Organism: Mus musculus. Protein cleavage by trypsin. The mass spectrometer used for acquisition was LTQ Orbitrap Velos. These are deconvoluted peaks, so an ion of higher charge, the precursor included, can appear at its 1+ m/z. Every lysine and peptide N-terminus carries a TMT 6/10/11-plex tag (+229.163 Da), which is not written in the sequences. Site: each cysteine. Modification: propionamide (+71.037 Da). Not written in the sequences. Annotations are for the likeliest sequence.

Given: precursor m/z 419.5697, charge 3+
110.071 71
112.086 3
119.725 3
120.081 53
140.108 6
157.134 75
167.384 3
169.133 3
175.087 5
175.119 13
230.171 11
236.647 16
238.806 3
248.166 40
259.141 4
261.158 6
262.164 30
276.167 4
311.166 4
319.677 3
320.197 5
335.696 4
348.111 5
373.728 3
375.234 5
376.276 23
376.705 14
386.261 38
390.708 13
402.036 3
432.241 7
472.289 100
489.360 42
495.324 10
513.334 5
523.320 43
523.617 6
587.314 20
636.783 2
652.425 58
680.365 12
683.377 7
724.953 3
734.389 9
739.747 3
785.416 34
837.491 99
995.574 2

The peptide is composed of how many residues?
The peptide has 9 residues.

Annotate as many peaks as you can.
Imm-H 110.071
Imm-R-NH3 112.086
Imm-F 120.081
y1 175.119
intact tag 230.171
y4²⁺ 236.647
y2-NH3 259.141
b3²⁺ 262.164
y2 276.167
b4²⁺ 335.696
y3 375.234
b2 386.261
y4 472.289
a3 495.324
b3 523.320
y5 587.314
y6 734.389
b5 785.416

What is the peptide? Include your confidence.
1. VGHFDPVTR, probability 0.99